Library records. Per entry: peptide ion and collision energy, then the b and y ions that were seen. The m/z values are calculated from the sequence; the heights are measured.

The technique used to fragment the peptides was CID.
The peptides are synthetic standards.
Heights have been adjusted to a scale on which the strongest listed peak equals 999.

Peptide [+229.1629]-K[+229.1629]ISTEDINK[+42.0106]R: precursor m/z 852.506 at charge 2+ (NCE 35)
345.2245	30	y_2
459.2674	40	y_3
509.3209	20	b_5++
559.2960	60	y_9++
566.8344	210	b_6++
572.3515	949	y_4
587.4281	310	b_1
623.3764	40	b_7++
680.3978	90	b_8++
687.3784	230	y_5
700.5121	120	b_2
765.4506	160	b_9++
787.5442	70	b_3
816.4210	40	y_6
888.5919	40	b_4
917.4687	50	y_7
1004.5007	210	y_8
1017.6345	190	b_5
1117.5848	290	y_9
1132.6614	999	b_6
1245.7455	70	b_7
1359.7885	80	b_8
1529.8939	100	b_9

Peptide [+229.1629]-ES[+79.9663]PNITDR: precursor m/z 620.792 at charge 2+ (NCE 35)
175.1190	20	y_1
290.1459	30	y_2
358.1903	20	y_6++
359.2128	90	b_1
391.1936	90	y_3
504.2776	90	y_4
526.2112	280	b_2
715.3734	999	y_6
737.3068	50	b_4
850.3909	90	b_5
882.3717	40	y_7
951.4386	50	b_6
1066.4656	140	b_7

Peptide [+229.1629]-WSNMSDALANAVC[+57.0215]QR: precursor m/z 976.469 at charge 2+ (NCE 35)
416.2495	130	b_1
463.2082	80	y_3
503.2816	80	b_2
559.2746	10	y_10++
562.2766	60	y_4
617.3245	180	b_3
633.3137	70	y_5
668.3109	20	y_12++
747.3566	150	y_6
748.3650	180	b_4
818.3937	210	y_7
835.3970	90	b_5
931.4778	210	y_8
950.4240	969	b_6
1002.5150	999	y_9
1021.4611	230	b_7
1117.5419	120	y_10
1134.5452	210	b_8
1204.5739	210	y_11
1205.5823	230	b_9
1319.6251	110	b_10
1335.6144	110	y_12
1390.6622	130	b_11
1449.6573	90	y_13
1489.7307	120	b_12
1536.6893	260	y_14
1649.7614	20	b_13
1777.8199	50	b_14

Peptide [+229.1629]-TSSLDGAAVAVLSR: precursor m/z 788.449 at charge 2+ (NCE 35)
262.1510	10	y_2
331.2179	200	b_1
358.2267	50	y_7++
375.2350	30	y_3
418.2499	50	b_2
474.3035	30	y_4
505.2820	80	b_3
545.3406	70	y_5
618.3660	70	b_4
644.4090	40	y_6
715.4461	90	y_7
733.3929	899	b_5
843.5047	999	y_9
861.4515	90	b_7
932.4886	180	b_8
958.5316	150	y_10
1031.5570	130	b_9
1071.6157	80	y_11
1102.5941	120	b_10
1158.6477	90	y_12
1201.6626	140	b_11
1245.6797	170	y_13
1314.7467	30	b_12
1401.7787	170	b_13

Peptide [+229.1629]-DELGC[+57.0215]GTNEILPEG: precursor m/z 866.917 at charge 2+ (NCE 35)
302.1347	340	y_3
345.1971	80	b_1
415.2187	90	y_4
474.2397	30	b_2
528.3028	10	y_5
587.3238	30	b_3
644.3453	210	b_4
657.3454	30	y_6
771.3883	30	y_7
804.3759	100	b_5
929.4575	20	y_9
962.4451	20	b_7
1076.4880	10	b_8
1089.4882	10	y_10
1146.5095	20	y_11
1205.5306	40	b_9
1318.6146	220	b_10
1388.6362	20	y_13
1431.6987	999	b_11

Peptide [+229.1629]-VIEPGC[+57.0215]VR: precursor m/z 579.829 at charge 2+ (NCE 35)
175.1190	50	y_1
274.1874	20	y_2
329.2386	300	b_1
434.2180	20	y_3
442.3227	200	b_2
491.2395	10	y_4
588.2922	999	y_5
668.4180	10	b_4
717.3348	140	y_6
725.4395	80	b_5
830.4189	500	y_7
885.4702	160	b_6
984.5386	100	b_7

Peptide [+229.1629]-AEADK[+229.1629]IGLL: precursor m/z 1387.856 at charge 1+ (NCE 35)
430.2499	20	b_2
501.2870	20	b_3
616.3140	300	b_4
772.5494	579	y_5
887.5764	70	y_6
958.6135	160	y_7
973.5718	799	b_5
1086.6559	839	b_6
1087.6560	150	y_8
1143.6774	470	b_7
1256.7615	999	b_8

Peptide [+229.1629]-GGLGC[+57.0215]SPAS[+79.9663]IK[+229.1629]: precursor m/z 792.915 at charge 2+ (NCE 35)
287.1917	20	b_1
344.2131	20	b_2
376.2757	210	y_1
412.7277	200	y_5++
457.2972	50	b_3
489.3598	230	y_2
514.3187	40	b_4
621.3118	20	y_9++
649.8225	20	y_10++
656.3582	50	y_3
674.3493	80	b_5
727.3953	90	y_4
761.3813	999	b_6
824.4481	60	y_5
858.4341	20	b_7
911.4800	30	y_6
929.4712	30	b_8
1128.5322	30	y_8
1209.5536	30	b_10
1241.6162	20	y_9
1298.6377	10	y_10

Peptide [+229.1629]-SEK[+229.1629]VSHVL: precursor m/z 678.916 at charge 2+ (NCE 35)
317.2022	10	b_1
368.2292	20	y_3
446.2448	40	b_2
451.7892	50	b_4++
455.2613	30	y_4
495.3052	90	b_5++
520.8187	20	y_7++
554.3297	90	y_5
563.8347	759	b_6++
613.3689	999	b_7++
803.5027	30	b_3
902.5712	60	b_4
911.5876	40	y_6
989.6031	50	b_5
1040.6301	10	y_7
1126.6621	10	b_6

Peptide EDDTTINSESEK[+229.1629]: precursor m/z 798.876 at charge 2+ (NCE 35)
376.2757	200	y_1
461.1514	40	b_4
505.3183	130	y_2
562.1991	60	b_5
568.8035	30	y_8++
592.3503	400	y_3
675.2832	190	b_6
676.8408	90	y_10++
721.3929	190	y_4
734.3542	10	y_11++
808.4250	310	y_5
876.3582	40	b_8
922.4679	999	y_6
1005.4007	60	b_9
1035.5520	220	y_7
1092.4327	20	b_10
1136.5996	100	y_8
1221.4753	40	b_11
1237.6473	20	y_9

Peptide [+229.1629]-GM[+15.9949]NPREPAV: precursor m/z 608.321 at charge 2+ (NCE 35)
189.1234	39	y_2
286.1761	315	y_3
287.1917	105	b_1
401.2156	276	b_5++
415.2187	79	y_4
434.2271	907	b_2
465.2291	39	y_8++
465.7369	999	b_6++
514.2632	53	b_7++
548.2700	486	b_3
549.7818	513	b_8++
571.3198	39	y_5
645.3228	26	b_4
668.3726	605	y_6
782.4155	171	y_7
801.4239	92	b_5
929.4509	53	y_8
930.4665	79	b_6

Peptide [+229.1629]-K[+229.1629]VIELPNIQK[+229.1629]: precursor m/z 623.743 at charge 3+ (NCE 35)
294.2177	60	b_1++
343.7519	110	b_2++
376.2757	240	y_1
400.2939	170	b_3++
414.7607	250	y_5++
464.8152	999	b_4++
471.3027	60	y_6++
504.3343	400	y_2
521.3572	909	b_5++
569.8837	100	b_6++
587.4281	40	b_1
617.4184	180	y_3
626.9051	150	b_7++
683.4471	280	b_8++
686.4965	30	b_2
731.4613	140	y_4
747.4764	140	b_9++
799.5806	30	b_3
828.5141	719	y_5
928.6232	170	b_4
941.5981	80	y_6
1041.7073	300	b_5
1070.6407	50	y_7
1183.7247	20	y_8
1252.8030	10	b_7
1282.7932	10	y_9

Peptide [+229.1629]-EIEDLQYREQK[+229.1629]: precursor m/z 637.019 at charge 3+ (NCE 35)
359.2128	70	b_1
376.2757	60	y_1
472.2969	40	b_2
476.7743	20	y_5++
504.3343	80	y_2
540.8036	20	y_6++
597.3456	999	y_7++
601.3395	80	b_3
654.8591	120	y_8++
703.3617	40	b_9++
716.3664	679	b_4
719.3804	50	y_9++
767.3910	40	b_10++
775.9224	240	y_10++
829.4504	50	b_5
957.5090	70	b_6
1120.5724	10	b_7

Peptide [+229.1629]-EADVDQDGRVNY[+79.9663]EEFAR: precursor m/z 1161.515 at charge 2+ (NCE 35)
359.2128	10	b_1
393.2245	30	y_3
430.2499	30	b_2
522.2671	80	y_4
545.2769	400	b_3
632.2795	10	y_9++
644.3453	50	b_4
651.3097	50	y_5
660.7903	80	y_10++
759.3722	749	b_5
782.3330	30	y_12++
887.4308	80	b_6
889.3807	160	y_14++
894.3394	30	y_6
900.8856	130	b_13++
946.8942	10	y_15++
965.4069	20	b_14++
982.4127	160	y_16++
1002.4578	999	b_7
1008.3823	40	y_7
1038.9410	30	b_15++
1059.4792	10	b_8
1074.4596	60	b_16++
1107.4507	170	y_8
1215.5803	70	b_9
1263.5518	10	y_9
1314.6487	30	b_10
1320.5732	759	y_10
1428.6917	20	b_11
1435.6002	30	y_11
1563.6588	160	y_12
1671.7213	10	b_12
1678.6857	30	y_13
1777.7542	150	y_14
1800.7639	10	b_13
1892.7810	10	y_15
1929.8065	20	b_14
1963.8181	20	y_16